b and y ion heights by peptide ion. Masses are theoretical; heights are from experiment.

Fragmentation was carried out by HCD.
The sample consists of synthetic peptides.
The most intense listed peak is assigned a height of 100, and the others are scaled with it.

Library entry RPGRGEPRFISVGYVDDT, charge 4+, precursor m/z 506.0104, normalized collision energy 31
120.066 ... 40 <y1>
235.092 ... 12 <y2>
327.178 ... 14 <b6^2>
350.119 ... 1 <y3>
418.567 ... 2 <b11^3>
451.590 ... 4 <b12^3>
470.597 ... 35 <b13^3>
524.951 ... 88 <b14^3>
557.974 ... 27 <b15^3>
596.316 ... 100 <b16^3>
634.659 ... 83 <b17^3>
676.881 ... 3 <b12^2>
684.843 ... 2 <y12^2>
705.392 ... 27 <b13^2>
786.923 ... 27 <b14^2>

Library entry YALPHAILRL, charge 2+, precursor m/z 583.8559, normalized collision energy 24
132.102 ... 1 <y1>
235.108 ... 29 <b2>
288.203 ... 3 <y2>
348.192 ... 12 <b3>
361.737 ... 6 <y6^2>
410.264 ... 100 <y7^2>
466.806 ... 31 <y8^2>
502.324 ... 5 <y9^2>
514.371 ... 4 <y4>
518.309 ... 10 <b9^2>
582.303 ... 3 <b5>
585.408 ... 7 <y5>
653.341 ... 3 <b6>
722.467 ... 5 <y6>
766.425 ... 3 <b7>
819.520 ... 60 <y7>
879.509 ... 2 <b8>
932.604 ... 4 <y8>

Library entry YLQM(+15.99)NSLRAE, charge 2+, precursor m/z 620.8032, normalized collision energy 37
148.060 ... 11 <y1>
219.098 ... 8 <y2>
277.155 ... 25 <b2>
375.199 ... 37 <y3>
405.213 ... 14 <b3>
482.729 ... 4 <y8^2>
488.283 ... 36 <y4>
575.315 ... 45 <y5>
689.358 ... 100 <y6>
836.393 ... 59 <y7>
866.408 ... 4 <b7>
964.452 ... 40 <y8>
1077.536 ... 5 <y9>

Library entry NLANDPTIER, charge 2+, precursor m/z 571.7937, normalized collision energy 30
175.119 ... 6 <y1>
228.134 ... 51 <b2>
299.171 ... 22 <b3>
304.162 ... 6 <y2>
308.177 ... 3 <y5^2>
413.214 ... 1 <b4>
417.246 ... 2 <y3>
514.772 ... 2 <y9^2>
518.293 ... 4 <y4>
528.241 ... 3 <b5>
615.346 ... 87 <y5>
730.373 ... 18 <y6>
844.416 ... 53 <y7>
915.453 ... 100 <y8>

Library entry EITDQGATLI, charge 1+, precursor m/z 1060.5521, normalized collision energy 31
243.134 ... 98 <b2>
344.182 ... 35 <b3>
459.209 ... 71 <b4>
587.267 ... 100 <b5>
602.351 ... 33 <y6>
644.289 ... 88 <b6>
715.326 ... 92 <b7>
816.373 ... 92 <b8>

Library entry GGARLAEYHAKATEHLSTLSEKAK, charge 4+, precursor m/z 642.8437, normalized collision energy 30
147.113 ... 19 <y1>
218.150 ... 20 <y2>
346.245 ... 15 <y3>
478.241 ... 34 <b9^2>
488.787 ... 8 <y9^2>
513.759 ... 14 <b10^2>
531.602 ... 100 <b15^3>
557.317 ... 12 <y10^2>
562.320 ... 22 <y5>
569.297 ... 58 <b16^3>
577.807 ... 10 <b11^2>
598.308 ... 27 <b17^3>
613.325 ... 10 <b12^2>
655.352 ... 46 <b7>
675.404 ... 19 <y6>
707.880 ... 12 <y13^2>
728.371 ... 17 <b14^2>
771.928 ... 20 <y14^2>
776.451 ... 27 <y7>
784.408 ... 8 <b22^3>
796.900 ... 42 <b15^2>
807.446 ... 22 <y15^2>
818.416 ... 39 <b8>
863.483 ... 83 <y8>
976.567 ... 22 <y9>

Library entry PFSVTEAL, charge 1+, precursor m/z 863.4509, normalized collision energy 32
203.139 ... 6 <y2>
245.128 ... 49 <b2>
332.160 ... 100 <b3>
431.229 ... 23 <b4>
532.277 ... 11 <b5>
661.319 ... 13 <b6>
732.356 ... 17 <b7>

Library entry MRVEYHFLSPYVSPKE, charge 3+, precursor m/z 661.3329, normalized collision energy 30
148.060 ... 6 <y1>
187.108 ... 2 <y3^2>
276.155 ... 13 <y2>
288.149 ... 1 <b2>
373.208 ... 42 <y3>
408.695 ... 100 <b6^2>
410.216 ... 12 <y7^2>
453.732 ... 2 <y8^2>
460.240 ... 23 <y4>
482.229 ... 60 <b7^2>
516.260 ... 15 <b4>
538.771 ... 21 <b8^2>
559.309 ... 7 <y5>
582.287 ... 36 <b9^2>
583.808 ... 2 <y10^2>
630.813 ... 8 <b10^2>
652.338 ... 4 <y11^2>
679.323 ... 27 <b5>
712.345 ... 22 <b11^2>
722.372 ... 5 <y6>
761.879 ... 9 <b12^2>
805.395 ... 12 <b13^2>
816.382 ... 29 <b6>
819.425 ... 31 <y7>
906.457 ... 24 <y8>
963.451 ... 4 <b7>
1019.541 ... 14 <y9>
1076.535 ... 7 <b8>
1163.567 ... 9 <b9>
1166.609 ... 7 <y10>